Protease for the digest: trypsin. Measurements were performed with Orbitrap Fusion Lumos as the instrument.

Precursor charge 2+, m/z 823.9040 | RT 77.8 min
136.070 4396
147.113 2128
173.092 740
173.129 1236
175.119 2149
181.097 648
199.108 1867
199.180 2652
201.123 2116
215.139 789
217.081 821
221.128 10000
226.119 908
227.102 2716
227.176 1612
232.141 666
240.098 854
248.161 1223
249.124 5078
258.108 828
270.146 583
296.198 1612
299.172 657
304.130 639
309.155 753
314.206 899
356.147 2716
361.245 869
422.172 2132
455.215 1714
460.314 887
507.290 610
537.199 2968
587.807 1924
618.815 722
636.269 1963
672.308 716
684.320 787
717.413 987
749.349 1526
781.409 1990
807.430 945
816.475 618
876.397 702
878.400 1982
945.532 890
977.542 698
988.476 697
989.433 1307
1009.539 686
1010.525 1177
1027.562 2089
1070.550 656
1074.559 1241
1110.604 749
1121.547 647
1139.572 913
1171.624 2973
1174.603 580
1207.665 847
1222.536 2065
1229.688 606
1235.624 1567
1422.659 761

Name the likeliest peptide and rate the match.
TFYPEEVSSM(+15.99)VLTK
Chance of being right: 99%

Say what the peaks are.
147.113 is y1; 221.128 is a2; 248.161 is y2; 249.124 is b2; 296.198 is int VLT-H2O; 314.206 is int VLT; 356.147 is int PEE; 361.245 is y3; 455.215 is int PEEV; 460.314 is y4; 717.413 is y7-CH4SO; 781.409 is y7; 945.532 is y9-CH4SO; 1121.547 is y10-NH3; 1171.624 is y11-CH4SO; 1235.624 is y11

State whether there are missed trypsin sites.
No missed sites.

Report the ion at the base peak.
At m/z 221.128 the ion is a2, which denotes the first 2 residues (TF), charge 1+, minus CO.

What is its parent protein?
Uncharacterized protein (g.39274, A0A1B6FKC5, Cuerna arida), residues 76 to 89 (not unique: other genes encoding it, 1).

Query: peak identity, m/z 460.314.
The ion y4 gives the peak at m/z 460.314; it corresponds to the last 4 residues (VLTK), charge 1+.